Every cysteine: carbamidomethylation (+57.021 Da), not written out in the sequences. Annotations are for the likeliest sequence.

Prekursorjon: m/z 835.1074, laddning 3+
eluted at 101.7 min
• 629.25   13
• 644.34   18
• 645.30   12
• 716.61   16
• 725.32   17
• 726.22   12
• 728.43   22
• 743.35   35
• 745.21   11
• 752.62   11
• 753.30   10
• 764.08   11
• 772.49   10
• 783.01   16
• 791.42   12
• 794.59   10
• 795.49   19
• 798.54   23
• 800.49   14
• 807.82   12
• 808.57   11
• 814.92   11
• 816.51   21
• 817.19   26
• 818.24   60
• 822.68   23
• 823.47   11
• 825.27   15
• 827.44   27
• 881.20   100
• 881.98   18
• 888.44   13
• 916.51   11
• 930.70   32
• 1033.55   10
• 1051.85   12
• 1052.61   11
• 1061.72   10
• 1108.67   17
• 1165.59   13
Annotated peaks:
y15²⁺: 881.20
b7: 743.35
y16²⁺: 930.70
y7: 827.44
y6: 728.43
b13²⁺ or b7-H2O: 725.32
b20²⁺: 1108.67
b21²⁺: 1165.59
b16²⁺: 888.44
y5: 629.25
Peptide call: MLQTGIVPDDESYNLVVDLLLR
Reliability: 0.60
Measured neutral mass: 2502.300 Da

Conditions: Enzyme used for proteolysis: trypsin. Fragmentation technique: CID. Low-resolution MS/MS; allow 0.5 m/z on fragment masses.